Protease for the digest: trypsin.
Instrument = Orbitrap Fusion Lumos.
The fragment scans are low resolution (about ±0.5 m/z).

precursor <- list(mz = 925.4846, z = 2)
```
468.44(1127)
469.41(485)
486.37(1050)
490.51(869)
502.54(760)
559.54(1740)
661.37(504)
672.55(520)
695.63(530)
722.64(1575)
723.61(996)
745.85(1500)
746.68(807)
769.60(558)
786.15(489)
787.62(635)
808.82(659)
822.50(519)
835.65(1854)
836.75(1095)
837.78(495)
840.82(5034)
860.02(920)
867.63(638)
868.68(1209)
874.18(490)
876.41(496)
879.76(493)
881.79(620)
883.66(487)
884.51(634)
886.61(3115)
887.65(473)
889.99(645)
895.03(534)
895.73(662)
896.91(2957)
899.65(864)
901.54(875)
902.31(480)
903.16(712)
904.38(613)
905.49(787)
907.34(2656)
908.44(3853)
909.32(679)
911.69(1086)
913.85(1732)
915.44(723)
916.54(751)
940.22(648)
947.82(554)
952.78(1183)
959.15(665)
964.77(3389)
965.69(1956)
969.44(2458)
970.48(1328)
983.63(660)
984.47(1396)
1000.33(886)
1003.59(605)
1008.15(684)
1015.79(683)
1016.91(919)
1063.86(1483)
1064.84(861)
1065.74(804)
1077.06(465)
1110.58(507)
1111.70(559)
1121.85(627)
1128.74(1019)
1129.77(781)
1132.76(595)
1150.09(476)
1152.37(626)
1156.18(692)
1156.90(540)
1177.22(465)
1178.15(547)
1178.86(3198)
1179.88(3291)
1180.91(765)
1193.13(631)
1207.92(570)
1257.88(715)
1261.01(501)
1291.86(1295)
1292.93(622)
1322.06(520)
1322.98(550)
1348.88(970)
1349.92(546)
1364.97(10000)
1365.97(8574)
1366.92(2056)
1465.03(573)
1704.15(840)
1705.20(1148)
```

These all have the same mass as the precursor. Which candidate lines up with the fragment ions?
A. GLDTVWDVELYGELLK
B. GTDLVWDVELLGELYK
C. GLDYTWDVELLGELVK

GLDTVWDVELYGELLK, candidate A.

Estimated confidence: firm
Labelled peaks: 468.44 -> b5-H2O | 486.37 -> b5 | 502.54 -> y4 | 559.54 -> y5 | 672.55 -> b6 | 722.64 -> y6 | 769.60 -> b7-H2O | 787.62 -> b7 | 835.65 -> y7 | 836.75 -> y7 isotope | 840.82 -> y14++ | 868.68 -> b8-H2O | 886.61 -> b8 | 887.65 -> b8 isotope | 964.77 -> y8 | 965.69 -> y8 isotope | 1015.79 -> b9 | 1063.86 -> y9 | 1064.84 -> y9 isotope | 1128.74 -> b10 | 1129.77 -> b10 isotope | 1178.86 -> y10 | 1291.86 -> b11 | 1292.93 -> b11 isotope | 1348.88 -> b12 | 1349.92 -> b12 isotope | 1364.97 -> y11 | 1365.97 -> y11 isotope | 1704.15 -> b15